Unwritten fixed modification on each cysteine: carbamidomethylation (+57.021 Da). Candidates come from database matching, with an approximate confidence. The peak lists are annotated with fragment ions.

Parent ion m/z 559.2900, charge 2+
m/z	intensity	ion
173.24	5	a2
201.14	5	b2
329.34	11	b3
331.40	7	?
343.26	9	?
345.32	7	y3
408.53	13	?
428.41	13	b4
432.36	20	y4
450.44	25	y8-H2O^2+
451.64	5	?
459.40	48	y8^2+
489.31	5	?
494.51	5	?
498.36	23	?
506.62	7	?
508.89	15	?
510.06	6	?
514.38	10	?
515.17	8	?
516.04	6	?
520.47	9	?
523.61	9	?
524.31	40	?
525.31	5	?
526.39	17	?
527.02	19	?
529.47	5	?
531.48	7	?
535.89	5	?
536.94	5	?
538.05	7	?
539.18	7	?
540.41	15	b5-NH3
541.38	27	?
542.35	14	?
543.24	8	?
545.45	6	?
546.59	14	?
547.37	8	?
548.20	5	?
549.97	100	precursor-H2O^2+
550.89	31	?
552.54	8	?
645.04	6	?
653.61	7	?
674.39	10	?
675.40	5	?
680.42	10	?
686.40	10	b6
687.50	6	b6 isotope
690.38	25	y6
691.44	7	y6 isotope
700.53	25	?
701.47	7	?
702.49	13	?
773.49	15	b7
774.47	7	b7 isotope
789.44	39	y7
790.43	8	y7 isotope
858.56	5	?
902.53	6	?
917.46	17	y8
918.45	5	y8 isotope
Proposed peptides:
1) SLQVEESPTK (0.98)
PTMs: none
Chemical formula: C47H80N12O19
Calculated mass: 1116.5663 Da
Matched intensity: 45%
Bonds covered: 5 of 9
From protein: Vacuolar protein sorting-associated protein 13C (CGI_10012815, K1PWM0)
Order taken from the database: S1-L2, P8-K10

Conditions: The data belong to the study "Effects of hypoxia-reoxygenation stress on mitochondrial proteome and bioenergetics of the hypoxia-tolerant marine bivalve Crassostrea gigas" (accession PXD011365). Species sampled: Magallana gigas. Recorded for this sample: material: gill mitochondria; extract: phosphoprotein-enriched mitochondrial proteins. Proteins were cut into peptides with trypsin. These are CID spectra. Low-resolution MS/MS; allow 0.5 m/z on fragment masses.